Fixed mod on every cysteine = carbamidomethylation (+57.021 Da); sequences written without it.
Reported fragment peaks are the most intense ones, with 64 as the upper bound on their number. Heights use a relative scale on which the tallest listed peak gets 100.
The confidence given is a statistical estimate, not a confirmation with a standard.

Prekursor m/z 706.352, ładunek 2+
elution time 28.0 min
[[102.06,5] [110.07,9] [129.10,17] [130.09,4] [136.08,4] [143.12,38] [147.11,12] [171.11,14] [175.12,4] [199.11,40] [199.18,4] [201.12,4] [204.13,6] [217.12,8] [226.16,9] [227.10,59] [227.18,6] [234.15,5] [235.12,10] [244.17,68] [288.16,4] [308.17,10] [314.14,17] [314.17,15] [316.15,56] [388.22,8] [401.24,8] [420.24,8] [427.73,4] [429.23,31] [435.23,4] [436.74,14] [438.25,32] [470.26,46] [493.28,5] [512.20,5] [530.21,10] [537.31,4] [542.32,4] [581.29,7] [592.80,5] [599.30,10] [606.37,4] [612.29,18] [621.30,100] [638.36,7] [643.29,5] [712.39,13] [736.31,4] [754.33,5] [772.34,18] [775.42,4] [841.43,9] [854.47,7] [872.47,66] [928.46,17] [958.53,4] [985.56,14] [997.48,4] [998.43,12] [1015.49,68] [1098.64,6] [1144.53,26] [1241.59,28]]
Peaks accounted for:
m/z 147.11: y1
m/z 244.17: y2
m/z 470.26: y4
m/z 599.30: y5
m/z 712.39: y6
m/z 841.43: y7
m/z 928.46: y8
m/z 1015.49: y9
m/z 1144.53: y10
m/z 1241.59: y11
m/z 621.30: y11++
m/z 171.11: b2
m/z 129.10: y1-H2O
m/z 130.09: y1-NH3
m/z 226.16: y2-H2O
m/z 581.29: y5-H2O
m/z 997.48: y9-H2O
m/z 612.29: y11-H2O++
m/z 143.12: a2
m/z 199.11: int. PE-CO
m/z 227.10: int. PE
m/z 314.14: int. PES
m/z 530.21: int. PESSE
m/z 643.29: int. PESSEL
m/z 102.06: imm E
First choice: AVPESSELEPEPK
P(correct): 0.99
Bond coverage: 10 of 12; Source protein: Secreted acidic protein 1A-like isoform X1 (LOC116296529, A0A6P8HVI0); Position in protein: 38-50; Neutral mass: 1410.689 Da; Cleavage: one end was not made by the enzyme

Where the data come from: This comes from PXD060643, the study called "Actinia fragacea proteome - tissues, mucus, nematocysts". Origin (species): Actinia fragacea. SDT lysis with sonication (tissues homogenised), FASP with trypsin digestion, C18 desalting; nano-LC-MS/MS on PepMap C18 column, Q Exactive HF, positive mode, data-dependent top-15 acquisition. Sample details: extract: SDT buffer protein extract, trypsin digest. Proteins were proteolysed with trypsin. The spectra come from Q Exactive HF, and fragmentation was by HCD.